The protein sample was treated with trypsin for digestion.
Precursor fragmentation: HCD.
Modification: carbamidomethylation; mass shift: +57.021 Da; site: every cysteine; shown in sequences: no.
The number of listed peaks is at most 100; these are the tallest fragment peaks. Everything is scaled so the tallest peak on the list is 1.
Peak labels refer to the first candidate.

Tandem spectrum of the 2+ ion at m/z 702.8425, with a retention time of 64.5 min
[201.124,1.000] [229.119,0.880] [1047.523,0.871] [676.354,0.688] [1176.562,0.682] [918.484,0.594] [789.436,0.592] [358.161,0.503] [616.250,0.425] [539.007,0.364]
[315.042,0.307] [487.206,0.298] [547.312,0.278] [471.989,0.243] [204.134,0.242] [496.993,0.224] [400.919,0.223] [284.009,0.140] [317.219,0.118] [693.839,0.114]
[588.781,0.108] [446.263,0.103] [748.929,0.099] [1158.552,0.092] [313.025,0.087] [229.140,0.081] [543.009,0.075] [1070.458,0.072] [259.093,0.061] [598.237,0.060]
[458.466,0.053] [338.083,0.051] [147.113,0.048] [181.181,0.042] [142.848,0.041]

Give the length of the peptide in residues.
Peptide length = 12 residues.

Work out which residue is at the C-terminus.
It is lysine (K).

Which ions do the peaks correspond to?
a2 201.124; b2 229.119; y9 1047.523; y6 676.354; y10 1176.562; y8 918.484; y7 789.436; b3 358.161; b5 616.250; b4 487.206; y5 547.312; y2 204.134; y3 317.219; prec-H2O++ 693.839; y10++ 588.781; y4 446.263; y10-H2O 1158.552; b9-H2O 1070.458; int EE 259.093; b5-H2O 598.237; y1 147.113

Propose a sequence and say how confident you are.
DLEEQ[+0.9840]IETELGK - high

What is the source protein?
Coiled-coil domain-containing protein 22 (CCDC22, O60826), residues 586 to 597.

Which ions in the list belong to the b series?
b2, b3, b4 and b5.

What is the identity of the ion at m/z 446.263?
Assignment for m/z 446.263: y4, i.e. the last 4 residues (ELGK), charge 1+.